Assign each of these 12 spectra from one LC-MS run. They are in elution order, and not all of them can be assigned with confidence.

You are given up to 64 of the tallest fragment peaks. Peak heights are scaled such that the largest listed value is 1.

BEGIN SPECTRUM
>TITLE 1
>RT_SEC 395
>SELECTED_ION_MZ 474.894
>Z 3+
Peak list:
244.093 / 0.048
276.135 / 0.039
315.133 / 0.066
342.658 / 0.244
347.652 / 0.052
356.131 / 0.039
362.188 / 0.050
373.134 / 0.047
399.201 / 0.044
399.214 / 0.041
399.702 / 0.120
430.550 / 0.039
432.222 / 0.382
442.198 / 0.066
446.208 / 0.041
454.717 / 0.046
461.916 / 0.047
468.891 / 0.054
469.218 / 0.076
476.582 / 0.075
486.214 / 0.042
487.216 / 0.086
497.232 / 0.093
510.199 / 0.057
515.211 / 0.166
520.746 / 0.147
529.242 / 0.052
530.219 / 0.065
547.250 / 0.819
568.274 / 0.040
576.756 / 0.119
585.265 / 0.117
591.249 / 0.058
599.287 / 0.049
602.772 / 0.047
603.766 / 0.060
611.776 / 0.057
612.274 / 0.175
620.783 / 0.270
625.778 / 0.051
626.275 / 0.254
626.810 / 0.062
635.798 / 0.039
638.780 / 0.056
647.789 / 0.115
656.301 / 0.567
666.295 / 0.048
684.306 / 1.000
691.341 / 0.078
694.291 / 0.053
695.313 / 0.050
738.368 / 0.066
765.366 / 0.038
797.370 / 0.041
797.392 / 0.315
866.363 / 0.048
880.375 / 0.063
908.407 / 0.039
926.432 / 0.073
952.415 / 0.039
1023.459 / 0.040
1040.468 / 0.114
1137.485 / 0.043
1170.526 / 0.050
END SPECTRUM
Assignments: -
Call: none found

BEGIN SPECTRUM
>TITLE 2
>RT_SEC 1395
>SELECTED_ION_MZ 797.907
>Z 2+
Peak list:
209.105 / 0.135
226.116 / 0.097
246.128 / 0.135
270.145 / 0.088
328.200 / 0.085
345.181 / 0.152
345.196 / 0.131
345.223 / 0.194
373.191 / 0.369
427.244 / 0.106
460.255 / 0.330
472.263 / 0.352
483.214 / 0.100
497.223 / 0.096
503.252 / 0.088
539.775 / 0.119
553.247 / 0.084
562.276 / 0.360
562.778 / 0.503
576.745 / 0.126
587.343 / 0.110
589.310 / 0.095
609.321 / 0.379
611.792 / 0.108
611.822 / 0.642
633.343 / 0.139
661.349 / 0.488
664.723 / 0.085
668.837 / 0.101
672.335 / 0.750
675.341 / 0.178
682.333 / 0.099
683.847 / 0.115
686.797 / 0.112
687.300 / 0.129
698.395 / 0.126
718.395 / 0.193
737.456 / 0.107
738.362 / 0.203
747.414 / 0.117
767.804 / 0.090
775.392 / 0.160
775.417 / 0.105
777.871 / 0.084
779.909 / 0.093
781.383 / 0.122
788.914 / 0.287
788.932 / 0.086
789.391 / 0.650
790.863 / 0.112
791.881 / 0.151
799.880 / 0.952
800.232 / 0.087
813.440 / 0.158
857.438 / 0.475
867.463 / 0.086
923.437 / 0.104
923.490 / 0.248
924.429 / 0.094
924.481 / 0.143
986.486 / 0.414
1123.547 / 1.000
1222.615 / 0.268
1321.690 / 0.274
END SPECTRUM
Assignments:
mz,ion
345.223,y3
460.255,y4
672.335,y6
857.438,y7
986.486,y8
1123.547,y9
562.276,y9 2+
1222.615,y10
611.822,y10 2+
1321.690,y11
661.349,y11 2+
373.191,b3
472.263,b4
609.321,b5
738.362,b6
923.490,b7
682.333,b11 2+
328.200,y3-NH3
246.128,a2
345.196,a3
788.914,precursor-H2O 2+
789.391,precursor-NH3 2+
562.778,y9 2+ isotope
Call: C(cam)LVVHEK(cam)PDDLGR (prob. 90%)

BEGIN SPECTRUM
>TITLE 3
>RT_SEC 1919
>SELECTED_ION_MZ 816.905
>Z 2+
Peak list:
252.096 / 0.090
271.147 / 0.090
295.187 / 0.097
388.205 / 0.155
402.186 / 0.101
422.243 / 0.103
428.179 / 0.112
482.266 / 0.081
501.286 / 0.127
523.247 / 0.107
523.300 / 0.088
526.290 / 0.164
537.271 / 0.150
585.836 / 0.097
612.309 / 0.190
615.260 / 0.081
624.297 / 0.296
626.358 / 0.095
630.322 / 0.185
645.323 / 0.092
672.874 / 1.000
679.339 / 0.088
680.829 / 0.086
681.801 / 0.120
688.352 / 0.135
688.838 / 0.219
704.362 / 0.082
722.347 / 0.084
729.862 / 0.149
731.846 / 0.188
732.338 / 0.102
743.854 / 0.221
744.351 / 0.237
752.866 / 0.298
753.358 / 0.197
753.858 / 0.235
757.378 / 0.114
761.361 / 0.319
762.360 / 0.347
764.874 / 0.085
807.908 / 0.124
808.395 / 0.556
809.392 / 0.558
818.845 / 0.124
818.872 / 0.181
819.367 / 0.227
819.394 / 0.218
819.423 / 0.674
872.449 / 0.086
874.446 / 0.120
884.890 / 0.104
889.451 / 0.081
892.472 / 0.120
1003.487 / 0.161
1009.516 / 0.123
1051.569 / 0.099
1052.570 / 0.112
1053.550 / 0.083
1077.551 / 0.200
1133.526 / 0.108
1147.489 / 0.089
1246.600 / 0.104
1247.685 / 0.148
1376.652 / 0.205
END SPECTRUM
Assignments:
mz,ion
422.243,y3
537.271,y4
624.297,y5
761.361,y6
874.446,y7
1003.487,y8
1376.652,y11
688.838,y11 2+
752.866,y12 2+
388.205,b3
501.286,b4
630.322,b5
872.449,b7
1009.516,b8
743.854,b12 2+
744.351,y12-NH3 2+
612.309,b5-H2O
807.908,precursor-H2O 2+
808.395,precursor-NH3 2+
Call: KQMIEELHSDFQK (prob. 75%)

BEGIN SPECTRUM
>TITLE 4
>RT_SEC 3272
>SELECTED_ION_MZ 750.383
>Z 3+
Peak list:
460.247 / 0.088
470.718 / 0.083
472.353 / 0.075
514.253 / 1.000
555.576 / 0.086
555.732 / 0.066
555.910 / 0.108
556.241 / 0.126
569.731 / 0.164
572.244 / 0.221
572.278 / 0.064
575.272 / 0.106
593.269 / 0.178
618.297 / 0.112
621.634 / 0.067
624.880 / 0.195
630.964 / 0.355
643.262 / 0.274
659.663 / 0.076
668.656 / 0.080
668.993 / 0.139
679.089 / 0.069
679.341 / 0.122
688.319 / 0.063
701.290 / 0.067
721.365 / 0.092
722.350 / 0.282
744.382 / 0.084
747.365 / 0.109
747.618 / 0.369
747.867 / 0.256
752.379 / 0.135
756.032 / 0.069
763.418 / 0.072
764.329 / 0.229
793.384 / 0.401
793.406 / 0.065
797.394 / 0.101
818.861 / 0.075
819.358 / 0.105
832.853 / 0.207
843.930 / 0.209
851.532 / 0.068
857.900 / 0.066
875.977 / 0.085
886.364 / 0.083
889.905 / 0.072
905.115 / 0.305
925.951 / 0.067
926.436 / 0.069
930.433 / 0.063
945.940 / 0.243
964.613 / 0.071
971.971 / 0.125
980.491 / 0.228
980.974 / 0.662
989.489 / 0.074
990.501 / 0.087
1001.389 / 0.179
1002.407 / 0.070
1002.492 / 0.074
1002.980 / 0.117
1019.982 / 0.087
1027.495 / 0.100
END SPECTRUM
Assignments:
mz,ion
472.353,y4
851.532,y7
964.613,y8
624.880,y10 2+
572.244,b5
701.290,b6
886.364,b8
1001.389,b9
569.731,b10 2+
643.262,b11 2+
764.329,b13 2+
832.853,b14 2+
945.940,b16 2+
1002.492,b17 2+
1002.980,y17-NH3 2+
744.382,precursor-H2O 3+
Call: (fo)-AKNDDEGQDHFIEHILIVK (prob. 55%)

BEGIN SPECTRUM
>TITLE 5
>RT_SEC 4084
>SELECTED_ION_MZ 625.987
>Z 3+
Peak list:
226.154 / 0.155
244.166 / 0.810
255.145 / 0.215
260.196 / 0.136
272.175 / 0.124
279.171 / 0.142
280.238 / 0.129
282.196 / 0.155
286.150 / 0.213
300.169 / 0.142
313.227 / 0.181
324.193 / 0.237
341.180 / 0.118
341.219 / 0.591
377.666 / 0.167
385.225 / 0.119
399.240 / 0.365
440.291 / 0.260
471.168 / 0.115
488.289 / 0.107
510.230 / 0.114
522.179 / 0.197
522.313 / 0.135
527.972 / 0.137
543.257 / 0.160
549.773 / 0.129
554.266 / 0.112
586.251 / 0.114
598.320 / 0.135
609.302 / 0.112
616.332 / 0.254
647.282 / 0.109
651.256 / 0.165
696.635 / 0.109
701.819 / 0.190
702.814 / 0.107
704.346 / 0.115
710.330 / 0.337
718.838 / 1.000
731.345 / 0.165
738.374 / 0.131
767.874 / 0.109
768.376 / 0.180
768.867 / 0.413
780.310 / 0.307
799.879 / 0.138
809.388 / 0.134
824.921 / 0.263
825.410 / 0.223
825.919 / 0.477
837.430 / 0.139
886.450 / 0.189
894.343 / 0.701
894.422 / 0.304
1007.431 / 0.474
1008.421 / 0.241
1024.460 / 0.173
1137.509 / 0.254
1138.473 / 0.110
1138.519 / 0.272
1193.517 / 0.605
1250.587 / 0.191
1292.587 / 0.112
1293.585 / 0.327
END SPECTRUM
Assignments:
mz,ion
244.166,y2
616.332,y5
894.422,y7
1250.587,y10
718.838,y11 2+
768.376,y12 2+
824.921,y13 2+
341.219,b3
440.291,b4
226.154,y2-H2O
341.180,y3-H2O
598.320,y5-H2O
510.230,y8-H2O 2+
710.330,y11-NH3 2+
324.193,b3-NH3
313.227,a3
385.225,internal VWV
399.240,internal LVW
543.257,internal WVNE(me)
Call: NLLVWVNE(me)YDEKDPK (prob. 50%)

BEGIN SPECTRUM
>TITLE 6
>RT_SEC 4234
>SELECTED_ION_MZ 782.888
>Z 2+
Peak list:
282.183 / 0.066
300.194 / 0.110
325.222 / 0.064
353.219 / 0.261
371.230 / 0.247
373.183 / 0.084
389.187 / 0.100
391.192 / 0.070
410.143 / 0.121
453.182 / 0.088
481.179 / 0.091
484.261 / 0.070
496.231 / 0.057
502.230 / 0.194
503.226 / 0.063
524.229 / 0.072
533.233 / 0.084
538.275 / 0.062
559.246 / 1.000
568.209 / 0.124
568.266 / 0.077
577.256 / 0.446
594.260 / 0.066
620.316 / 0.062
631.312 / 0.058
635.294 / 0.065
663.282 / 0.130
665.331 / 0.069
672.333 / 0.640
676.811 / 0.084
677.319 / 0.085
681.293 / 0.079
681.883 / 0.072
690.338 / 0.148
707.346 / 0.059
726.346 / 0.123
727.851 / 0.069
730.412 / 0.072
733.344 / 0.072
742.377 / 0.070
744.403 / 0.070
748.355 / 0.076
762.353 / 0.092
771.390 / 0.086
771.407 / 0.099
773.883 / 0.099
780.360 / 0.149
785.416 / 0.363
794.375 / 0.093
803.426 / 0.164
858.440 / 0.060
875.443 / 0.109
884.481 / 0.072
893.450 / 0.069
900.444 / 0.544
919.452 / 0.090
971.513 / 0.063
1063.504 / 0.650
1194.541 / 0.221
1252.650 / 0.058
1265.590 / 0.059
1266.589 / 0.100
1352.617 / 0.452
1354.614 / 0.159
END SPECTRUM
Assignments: -
Call: none found

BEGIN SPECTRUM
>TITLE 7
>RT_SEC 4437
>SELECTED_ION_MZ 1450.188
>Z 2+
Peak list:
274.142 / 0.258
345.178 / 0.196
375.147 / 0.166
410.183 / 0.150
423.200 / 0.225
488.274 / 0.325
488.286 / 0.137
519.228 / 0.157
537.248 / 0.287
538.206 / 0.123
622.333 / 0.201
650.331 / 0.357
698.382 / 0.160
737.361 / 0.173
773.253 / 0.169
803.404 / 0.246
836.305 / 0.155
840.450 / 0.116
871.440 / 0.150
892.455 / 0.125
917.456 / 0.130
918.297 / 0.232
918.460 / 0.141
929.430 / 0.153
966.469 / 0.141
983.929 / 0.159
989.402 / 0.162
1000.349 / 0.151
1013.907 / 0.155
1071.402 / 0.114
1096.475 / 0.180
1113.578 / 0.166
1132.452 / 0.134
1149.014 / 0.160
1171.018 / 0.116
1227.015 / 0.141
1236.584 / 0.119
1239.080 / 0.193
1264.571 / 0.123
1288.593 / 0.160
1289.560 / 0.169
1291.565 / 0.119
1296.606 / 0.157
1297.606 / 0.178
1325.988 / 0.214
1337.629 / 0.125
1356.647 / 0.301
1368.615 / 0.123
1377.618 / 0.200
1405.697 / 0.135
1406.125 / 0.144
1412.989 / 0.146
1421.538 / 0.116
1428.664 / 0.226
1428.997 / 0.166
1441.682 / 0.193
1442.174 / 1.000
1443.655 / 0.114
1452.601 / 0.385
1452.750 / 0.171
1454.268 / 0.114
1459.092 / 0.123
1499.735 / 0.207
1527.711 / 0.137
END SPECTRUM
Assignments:
mz,ion
488.286,y4
1239.080,y22 2+
1296.606,y23 2+
423.200,b4
537.248,b5
650.331,b6
737.361,b7
1096.475,b10
1356.647,b12
1171.018,b21 2+
519.228,b5-H2O
1368.615,b25-NH3 2+
622.333,a6
1441.682,precursor-NH3 2+
Call: GHLDNISNNMFIAAVNEENNE(me)ANNIK (prob. 10%) or GHLDNISNNMFIAAVNE(me)ENNEANNIK (prob. 10%) or GHLDNISNNMFIAAVNEE(me)NNEANNIK (prob. 10%)
Positional isomers that this scan does not fully resolve.

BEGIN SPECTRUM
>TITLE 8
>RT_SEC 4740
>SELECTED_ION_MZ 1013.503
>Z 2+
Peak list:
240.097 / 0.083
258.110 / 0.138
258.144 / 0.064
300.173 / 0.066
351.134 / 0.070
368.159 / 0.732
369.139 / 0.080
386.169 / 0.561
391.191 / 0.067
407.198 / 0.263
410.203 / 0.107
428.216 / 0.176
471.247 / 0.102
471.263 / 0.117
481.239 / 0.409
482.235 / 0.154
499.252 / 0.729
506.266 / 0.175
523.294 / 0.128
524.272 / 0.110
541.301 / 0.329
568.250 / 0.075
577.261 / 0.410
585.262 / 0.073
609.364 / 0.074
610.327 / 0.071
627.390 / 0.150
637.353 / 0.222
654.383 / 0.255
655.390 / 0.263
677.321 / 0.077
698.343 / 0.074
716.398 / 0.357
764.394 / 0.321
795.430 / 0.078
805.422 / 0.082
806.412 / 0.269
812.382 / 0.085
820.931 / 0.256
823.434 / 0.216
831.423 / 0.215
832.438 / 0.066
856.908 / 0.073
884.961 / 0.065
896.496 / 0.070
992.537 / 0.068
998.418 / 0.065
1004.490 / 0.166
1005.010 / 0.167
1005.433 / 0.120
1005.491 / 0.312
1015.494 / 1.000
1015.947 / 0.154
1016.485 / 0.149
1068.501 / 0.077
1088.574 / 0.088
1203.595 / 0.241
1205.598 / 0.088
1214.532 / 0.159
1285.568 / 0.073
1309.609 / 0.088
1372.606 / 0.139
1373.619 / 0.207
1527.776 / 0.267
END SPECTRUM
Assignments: -
Call: none found

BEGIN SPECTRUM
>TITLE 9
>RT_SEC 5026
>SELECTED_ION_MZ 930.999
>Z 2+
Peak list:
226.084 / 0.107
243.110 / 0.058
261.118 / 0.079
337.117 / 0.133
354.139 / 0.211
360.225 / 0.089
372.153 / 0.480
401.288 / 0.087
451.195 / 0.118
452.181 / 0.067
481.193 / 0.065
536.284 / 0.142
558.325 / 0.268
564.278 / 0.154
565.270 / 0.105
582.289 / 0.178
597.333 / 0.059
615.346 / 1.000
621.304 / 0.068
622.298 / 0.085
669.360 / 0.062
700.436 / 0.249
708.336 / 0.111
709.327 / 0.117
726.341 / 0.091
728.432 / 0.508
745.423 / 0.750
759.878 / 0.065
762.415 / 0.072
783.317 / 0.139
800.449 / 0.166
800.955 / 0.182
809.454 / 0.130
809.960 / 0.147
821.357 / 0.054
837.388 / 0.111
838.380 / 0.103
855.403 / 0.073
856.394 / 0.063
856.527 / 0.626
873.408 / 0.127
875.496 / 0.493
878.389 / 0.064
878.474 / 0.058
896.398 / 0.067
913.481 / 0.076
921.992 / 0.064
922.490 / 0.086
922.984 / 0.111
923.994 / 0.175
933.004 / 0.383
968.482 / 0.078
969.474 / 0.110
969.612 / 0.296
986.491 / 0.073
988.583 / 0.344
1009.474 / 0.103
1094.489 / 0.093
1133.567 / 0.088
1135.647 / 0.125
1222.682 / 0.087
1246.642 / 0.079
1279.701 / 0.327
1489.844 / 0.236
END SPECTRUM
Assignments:
mz,ion
360.225,y4
558.325,y6
615.346,y7
728.432,y8
875.496,y9
988.583,y10
1135.647,y11
1222.682,y12
1279.701,y13
1489.844,y15
745.423,y15 2+
809.454,y16 2+
372.153,b3
582.289,b5
726.341,b7
873.408,b8
986.491,b9
1133.567,b10
1246.642,b11
597.333,y7-H2O
800.449,y16-H2O 2+
226.084,b2-H2O
354.139,b3-H2O
451.195,b4-H2O
452.181,b4-NH3
564.278,b5-H2O
565.270,b5-NH3
621.304,b6-H2O
708.336,b7-H2O
855.403,b8-H2O
856.394,b8-NH3
968.482,b9-H2O
969.474,b9-NH3
921.992,precursor-H2O 2+
922.490,precursor-NH3 2+
800.955,y16-H2O 2+ isotope
809.960,y16 2+ isotope
922.984,precursor-NH3 2+ isotope
Call: QN(deam)QPIGSFLFLGPTGVGK (prob. 70%) or QNQ(deam)PIGSFLFLGPTGVGK (prob. 25%)
Positional isomers that this scan does not fully resolve.

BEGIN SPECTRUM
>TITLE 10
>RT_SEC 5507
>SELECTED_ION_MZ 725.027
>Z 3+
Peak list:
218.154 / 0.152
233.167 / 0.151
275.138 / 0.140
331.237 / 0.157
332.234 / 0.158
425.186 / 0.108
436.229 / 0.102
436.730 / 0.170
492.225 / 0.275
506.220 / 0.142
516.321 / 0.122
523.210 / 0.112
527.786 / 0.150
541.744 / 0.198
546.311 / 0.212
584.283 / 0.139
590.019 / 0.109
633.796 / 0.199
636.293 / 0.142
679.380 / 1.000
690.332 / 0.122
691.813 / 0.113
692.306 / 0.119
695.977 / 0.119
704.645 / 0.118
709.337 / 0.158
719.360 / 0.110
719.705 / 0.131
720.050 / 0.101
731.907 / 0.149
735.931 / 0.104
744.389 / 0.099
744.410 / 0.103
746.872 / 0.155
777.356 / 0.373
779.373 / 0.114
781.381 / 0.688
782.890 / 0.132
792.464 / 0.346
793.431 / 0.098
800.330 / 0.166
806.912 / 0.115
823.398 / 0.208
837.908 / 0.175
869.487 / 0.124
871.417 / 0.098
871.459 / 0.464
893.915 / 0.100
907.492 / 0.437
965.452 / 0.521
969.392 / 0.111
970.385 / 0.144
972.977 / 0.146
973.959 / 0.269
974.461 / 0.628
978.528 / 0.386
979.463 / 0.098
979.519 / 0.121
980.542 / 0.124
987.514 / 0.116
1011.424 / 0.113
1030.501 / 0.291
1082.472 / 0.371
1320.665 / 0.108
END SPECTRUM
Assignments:
mz,ion
218.154,y2
331.237,y3
516.321,y5
679.380,y6
792.464,y7
907.492,y8
978.528,y9
546.311,y10 2+
781.381,y14 2+
973.959,y18 2+
1030.501,y19 2+
1082.472,b10
965.452,y18-NH3 2+
719.360,precursor-NH3 3+
Call: ILAGEQPDYALADLYNAIAK, carrying an aluminium ion in place of three protons (+23.958 Da) at an undetermined site (prob. 90%)

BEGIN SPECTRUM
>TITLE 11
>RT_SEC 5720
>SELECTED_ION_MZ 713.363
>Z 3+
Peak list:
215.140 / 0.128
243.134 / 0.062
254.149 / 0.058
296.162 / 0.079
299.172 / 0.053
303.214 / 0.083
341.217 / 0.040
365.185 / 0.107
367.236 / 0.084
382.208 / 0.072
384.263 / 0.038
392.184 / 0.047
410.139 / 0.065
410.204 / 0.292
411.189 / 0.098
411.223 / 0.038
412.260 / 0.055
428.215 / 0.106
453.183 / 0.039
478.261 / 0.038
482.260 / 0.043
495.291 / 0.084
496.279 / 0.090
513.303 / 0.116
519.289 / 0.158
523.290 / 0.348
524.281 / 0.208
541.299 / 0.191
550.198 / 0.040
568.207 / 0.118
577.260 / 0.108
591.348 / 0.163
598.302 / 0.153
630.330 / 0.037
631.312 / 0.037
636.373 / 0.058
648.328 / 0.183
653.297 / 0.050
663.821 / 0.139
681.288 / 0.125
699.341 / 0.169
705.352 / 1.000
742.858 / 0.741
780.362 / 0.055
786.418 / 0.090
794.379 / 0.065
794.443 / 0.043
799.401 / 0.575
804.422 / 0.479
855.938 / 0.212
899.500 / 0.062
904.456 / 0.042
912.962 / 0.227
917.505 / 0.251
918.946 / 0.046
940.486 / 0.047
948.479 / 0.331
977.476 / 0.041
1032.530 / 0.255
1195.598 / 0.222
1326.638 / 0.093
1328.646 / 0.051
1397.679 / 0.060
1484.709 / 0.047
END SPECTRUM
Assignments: -
Call: no confident match

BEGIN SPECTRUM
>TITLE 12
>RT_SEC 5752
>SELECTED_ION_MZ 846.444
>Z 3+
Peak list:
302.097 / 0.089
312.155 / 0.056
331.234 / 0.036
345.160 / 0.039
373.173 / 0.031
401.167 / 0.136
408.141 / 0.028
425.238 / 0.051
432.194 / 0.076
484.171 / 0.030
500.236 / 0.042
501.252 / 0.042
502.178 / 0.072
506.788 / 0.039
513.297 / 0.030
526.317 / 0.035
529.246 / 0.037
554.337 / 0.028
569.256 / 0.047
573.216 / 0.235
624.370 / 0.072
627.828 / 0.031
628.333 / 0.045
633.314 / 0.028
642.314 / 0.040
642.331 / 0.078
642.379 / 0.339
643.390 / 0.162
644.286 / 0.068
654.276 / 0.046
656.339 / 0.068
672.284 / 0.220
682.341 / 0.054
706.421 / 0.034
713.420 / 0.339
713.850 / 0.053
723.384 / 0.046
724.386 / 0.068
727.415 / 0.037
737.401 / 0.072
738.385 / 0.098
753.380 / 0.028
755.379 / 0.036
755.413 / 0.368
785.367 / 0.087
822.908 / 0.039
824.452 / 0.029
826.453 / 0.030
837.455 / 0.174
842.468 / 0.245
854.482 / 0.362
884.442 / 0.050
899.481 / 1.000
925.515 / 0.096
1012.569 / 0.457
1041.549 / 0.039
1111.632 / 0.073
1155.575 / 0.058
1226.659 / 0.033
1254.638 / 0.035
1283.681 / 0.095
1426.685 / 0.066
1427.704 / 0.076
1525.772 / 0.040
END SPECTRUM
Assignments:
mz,ion
331.234,y3
642.379,y6
713.420,y7
842.468,y8
899.481,y9
1012.569,y10
506.788,y10 2+
345.160,b3
432.194,b4
529.246,b5
642.331,b6
755.413,b7
1525.772,b15
624.370,y6-H2O
824.452,y8-H2O
737.401,b7-H2O
738.385,b7-NH3
501.252,a5
727.415,a7
302.097,internal ADN(deam)
312.155,internal PDV
425.238,internal PDVL
Call: MVNSPILIADN(deam)AGDILGEAPDVLAK (prob. 85%)

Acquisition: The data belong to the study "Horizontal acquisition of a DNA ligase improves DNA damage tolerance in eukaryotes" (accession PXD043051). Organism(s): Adineta vaga. Recorded for this sample: material: whole animal soluble protein extract. The enzyme used for digestion was trypsin. Instrument: timsTOF Pro.